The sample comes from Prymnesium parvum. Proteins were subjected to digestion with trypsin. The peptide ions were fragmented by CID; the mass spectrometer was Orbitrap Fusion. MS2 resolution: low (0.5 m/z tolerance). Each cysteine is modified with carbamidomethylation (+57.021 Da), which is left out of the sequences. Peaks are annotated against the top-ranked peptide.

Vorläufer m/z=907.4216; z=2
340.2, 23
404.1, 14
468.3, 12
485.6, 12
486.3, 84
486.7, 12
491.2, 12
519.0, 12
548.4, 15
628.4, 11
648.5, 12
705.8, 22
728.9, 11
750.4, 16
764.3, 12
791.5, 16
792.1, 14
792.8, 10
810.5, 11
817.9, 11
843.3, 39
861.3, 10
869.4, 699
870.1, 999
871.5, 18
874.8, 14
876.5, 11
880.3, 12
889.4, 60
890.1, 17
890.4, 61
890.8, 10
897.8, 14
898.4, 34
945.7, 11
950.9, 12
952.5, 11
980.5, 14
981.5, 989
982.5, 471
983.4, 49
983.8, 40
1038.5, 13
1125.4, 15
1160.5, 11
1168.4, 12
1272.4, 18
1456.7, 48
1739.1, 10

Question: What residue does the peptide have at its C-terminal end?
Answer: Arginine, R.

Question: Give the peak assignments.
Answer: 981.5: y10, 1456.7: y15, 843.3: y18²⁺ +SAA, 890.4: b10, 340.2: b4-H2O, 898.4: precursor-H2O²⁺, 982.5: y10 13C

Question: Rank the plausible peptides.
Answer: QSAAPSFSGGGGYVSQSAR
Probability correct: 99%